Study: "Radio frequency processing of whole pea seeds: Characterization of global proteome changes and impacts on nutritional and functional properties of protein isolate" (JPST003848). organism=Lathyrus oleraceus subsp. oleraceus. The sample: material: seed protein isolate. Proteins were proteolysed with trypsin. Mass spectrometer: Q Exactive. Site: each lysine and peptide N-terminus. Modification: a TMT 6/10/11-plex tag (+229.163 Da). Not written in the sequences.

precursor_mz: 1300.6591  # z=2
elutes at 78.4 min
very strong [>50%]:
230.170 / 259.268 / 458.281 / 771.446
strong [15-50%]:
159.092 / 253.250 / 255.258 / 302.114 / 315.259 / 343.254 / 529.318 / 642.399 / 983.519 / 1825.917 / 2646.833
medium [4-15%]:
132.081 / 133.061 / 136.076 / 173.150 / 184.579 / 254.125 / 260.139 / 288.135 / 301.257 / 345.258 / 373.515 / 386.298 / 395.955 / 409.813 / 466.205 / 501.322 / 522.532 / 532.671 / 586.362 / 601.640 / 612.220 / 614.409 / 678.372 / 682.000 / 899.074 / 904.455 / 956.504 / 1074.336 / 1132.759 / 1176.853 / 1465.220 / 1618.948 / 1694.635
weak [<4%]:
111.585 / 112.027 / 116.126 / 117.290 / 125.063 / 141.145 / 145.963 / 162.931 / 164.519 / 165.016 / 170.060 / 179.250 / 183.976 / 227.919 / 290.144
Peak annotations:
- y1 +N, 133.061
- b1 +L, 343.254
- b2 +D, 458.281
- b3 +A, 529.318
- b4 +L, 642.399
- b5 +E, 771.446
- b7 +PD, 983.519
- b15, 1825.917
- y2-NH3, 302.114
- b15-H2O^2+, 904.455
- a1, 315.259
- a3, 501.322
- a4, 614.409
- internal TW-CO, 260.139
- internal TW, 288.135
- imm(W), 159.092
- tag ion, 230.170
Call: LDALEPDNRIESEGGLIETWN - 90%
Modified residues: only the fixed ones
Precursor error: +2.6 ppm
Matched intensity: 56%
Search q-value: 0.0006
Observed mass: 2599.304 Da
Termini: one end was not made by the enzyme